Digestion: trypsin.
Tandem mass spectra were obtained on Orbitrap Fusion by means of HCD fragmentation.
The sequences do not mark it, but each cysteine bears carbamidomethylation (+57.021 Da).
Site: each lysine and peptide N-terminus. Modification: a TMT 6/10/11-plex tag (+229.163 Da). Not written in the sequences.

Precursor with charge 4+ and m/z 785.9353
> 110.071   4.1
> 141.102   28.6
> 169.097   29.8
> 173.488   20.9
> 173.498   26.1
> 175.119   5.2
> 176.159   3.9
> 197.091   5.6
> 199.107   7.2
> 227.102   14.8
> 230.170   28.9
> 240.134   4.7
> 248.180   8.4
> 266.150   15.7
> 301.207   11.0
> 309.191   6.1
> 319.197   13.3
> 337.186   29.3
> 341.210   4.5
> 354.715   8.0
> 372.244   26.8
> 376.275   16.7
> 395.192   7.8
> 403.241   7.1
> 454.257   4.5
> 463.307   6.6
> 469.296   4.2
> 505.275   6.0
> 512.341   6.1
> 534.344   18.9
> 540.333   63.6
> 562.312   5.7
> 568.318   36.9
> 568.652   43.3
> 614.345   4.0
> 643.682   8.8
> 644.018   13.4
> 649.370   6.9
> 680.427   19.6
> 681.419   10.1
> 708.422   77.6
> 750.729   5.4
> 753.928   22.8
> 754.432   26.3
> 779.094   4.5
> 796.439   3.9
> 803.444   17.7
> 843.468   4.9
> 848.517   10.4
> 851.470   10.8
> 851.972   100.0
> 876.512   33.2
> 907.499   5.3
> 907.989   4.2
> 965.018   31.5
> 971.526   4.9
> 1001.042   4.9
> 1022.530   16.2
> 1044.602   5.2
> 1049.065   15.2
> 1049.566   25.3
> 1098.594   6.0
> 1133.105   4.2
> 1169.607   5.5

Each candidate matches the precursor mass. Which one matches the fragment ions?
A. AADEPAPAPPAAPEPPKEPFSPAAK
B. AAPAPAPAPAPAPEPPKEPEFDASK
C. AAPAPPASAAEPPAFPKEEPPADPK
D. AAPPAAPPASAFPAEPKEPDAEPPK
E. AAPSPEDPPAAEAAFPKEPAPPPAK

B, namely AAPAPAPAPAPAPEPPKEPEFDASK. The b and y ions that match come to 4 for A, 20 for B, 5 for C, 5 for D and 4 for E.

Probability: 99%
Ions assigned:
- 376.275: y1
- 463.307: y2
- 534.344: y3
- 649.370: y4
- 796.439: y5
- 1022.530: y7
- 803.444: y10++
- 851.972: y11++
- 568.318: y11+++
- 965.018: y13++
- 643.682: y13+++
- 1049.065: y15++
- 1133.105: y17++
- 301.207: b1
- 372.244: b2
- 469.296: b3
- 540.333: b4
- 708.422: b6
- 876.512: b8
- 1044.602: b10
- 512.341: a4
- 680.427: a6
- 848.517: a8
- 141.102: internal AP-CO
- 169.097: internal AP
- 199.107: internal PE-CO
- 227.102: internal PE
- 240.134: internal APA
- 266.150: internal PAP
- 337.186: internal APAP
- 395.192: internal PAPE
- 505.275: internal PAPAPA
- 230.170: intact tag
- 568.652: y11+++ isotope
- 644.018: y13+++ isotope
- 1049.566: y15++ isotope